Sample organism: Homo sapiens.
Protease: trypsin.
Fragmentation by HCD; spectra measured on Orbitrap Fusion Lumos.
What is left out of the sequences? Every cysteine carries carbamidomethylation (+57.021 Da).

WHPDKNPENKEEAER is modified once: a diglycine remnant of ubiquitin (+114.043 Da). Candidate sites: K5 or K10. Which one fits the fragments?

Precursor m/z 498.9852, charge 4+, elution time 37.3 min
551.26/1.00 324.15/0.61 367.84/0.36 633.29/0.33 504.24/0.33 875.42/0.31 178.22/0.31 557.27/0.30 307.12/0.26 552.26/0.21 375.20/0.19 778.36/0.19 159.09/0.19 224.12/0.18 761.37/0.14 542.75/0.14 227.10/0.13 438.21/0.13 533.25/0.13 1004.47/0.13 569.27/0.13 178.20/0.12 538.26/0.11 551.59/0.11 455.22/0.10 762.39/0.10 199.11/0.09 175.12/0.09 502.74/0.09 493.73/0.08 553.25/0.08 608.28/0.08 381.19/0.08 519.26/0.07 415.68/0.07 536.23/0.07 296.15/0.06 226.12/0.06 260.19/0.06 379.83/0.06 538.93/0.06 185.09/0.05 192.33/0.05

Site = K5; peptide = WHPDK(+114.04)NPENKEEAER. y9 3+ at 367.84, y9 2+ at 551.26 and y6 at 761.37 can be explained by K5 but not by K10.

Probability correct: 99%
Labelled peaks:
* 159.09 = Imm-W
* 175.12 = y1
* 199.11 = internal PE-CO
* 227.10 = internal PE
* 296.15 = a2
* 324.15 = b2
* 367.84 = y9 3+
* 375.20 = y3
* 381.19 = y6 2+
* 438.21 = y7 2+
* 455.22 = internal PDK(+114.04)
* 493.73 = y8-H2O 2+
* 502.74 = y8 2+
* 504.24 = y4
* 536.23 = b4
* 542.75 = y9-NH3 2+
* 551.26 = y9 2+
* 557.27 = y13 3+
* 569.27 = internal PDK(+114.04)N
* 608.28 = y10 2+
* 633.29 = y5
* 761.37 = y6
* 778.36 = b5
* 875.42 = y7
* 1004.47 = y8